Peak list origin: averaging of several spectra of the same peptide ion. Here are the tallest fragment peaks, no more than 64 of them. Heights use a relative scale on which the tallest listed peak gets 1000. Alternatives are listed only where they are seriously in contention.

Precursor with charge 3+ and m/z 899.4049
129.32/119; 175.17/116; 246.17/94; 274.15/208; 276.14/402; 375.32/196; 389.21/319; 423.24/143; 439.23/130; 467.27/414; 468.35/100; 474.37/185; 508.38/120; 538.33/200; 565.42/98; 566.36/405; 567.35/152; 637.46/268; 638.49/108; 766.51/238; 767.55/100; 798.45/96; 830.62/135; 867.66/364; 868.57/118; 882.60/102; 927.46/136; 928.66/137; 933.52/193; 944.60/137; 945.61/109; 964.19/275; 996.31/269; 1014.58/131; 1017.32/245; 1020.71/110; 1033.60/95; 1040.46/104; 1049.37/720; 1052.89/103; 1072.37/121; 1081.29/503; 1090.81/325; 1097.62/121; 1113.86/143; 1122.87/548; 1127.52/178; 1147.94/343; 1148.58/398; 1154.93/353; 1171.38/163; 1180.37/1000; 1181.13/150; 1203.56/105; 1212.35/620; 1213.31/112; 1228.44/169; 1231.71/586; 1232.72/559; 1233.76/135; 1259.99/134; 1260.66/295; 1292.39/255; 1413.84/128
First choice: IC[Carbamidomethyl]DFGLARPSSESDM[Oxidation]M[Oxidation]TEYVVTR, 0.99
Monoisotopic mass: 2695.1928 Da; Explained intensity: 37%; Residues the ladder does not order: A7-R8, P9-M15
Explained peaks:
| m/z | ion |
|---|---|
| 175.17 | y1 |
| 246.17 | a2 |
| 274.15 | b2 |
| 276.14 | y2 |
| 375.32 | y3 |
| 389.21 | b3 |
| 467.27 | b8++ |
| 474.37 | y4 |
| 637.46 | y5 |
| 638.49 | y5 M+1 |
| 766.51 | y6 |
| 767.55 | y6 M+1 |
| 867.66 | y7 |
| 868.57 | y7 M+1 |
| 882.60 | y15++ |
| 933.52 | b8 |
| 996.31 | y17++ |
| 1014.58 | y8 |
| 1052.89 | y18++ |
| 1081.29 | y19++ |
| 1154.93 | y20++ |
| 1212.35 | y21++ |
| 1292.39 | y22++ |

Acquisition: Source organism: Zea mays. Fragment ions were generated by HCD. MS2 resolution: low (0.5 m/z tolerance).